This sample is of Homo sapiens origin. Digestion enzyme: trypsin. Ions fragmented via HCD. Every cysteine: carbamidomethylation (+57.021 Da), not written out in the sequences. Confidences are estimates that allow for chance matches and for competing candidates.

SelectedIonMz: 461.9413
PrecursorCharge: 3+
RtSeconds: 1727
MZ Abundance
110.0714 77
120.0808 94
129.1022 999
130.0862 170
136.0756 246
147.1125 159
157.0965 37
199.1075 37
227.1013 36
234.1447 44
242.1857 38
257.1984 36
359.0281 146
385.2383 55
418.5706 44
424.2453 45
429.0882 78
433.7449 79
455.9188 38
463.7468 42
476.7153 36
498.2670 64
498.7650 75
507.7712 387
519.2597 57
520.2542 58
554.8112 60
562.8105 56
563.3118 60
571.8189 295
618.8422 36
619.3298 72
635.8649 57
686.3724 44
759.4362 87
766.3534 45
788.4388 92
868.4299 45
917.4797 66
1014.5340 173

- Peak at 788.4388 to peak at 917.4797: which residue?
  The observed gap, 129.0409, agrees with the residue mass of glutamate (E), 129.0426.

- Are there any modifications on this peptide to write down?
  No.

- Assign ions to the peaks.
  y1-18	129.10
y8^2	507.77
y9^2	571.82
y8	1014.53
y1-17	130.09
y1	147.11
y6	788.44
y8-18^2	498.77
y7	917.48
y9-18^2 isotope	563.31
y10^2	635.86
y9-18^2	562.81
y10^3	424.25
b2	242.19

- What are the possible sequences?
  LKKPEAVRWEK (confidence 99%)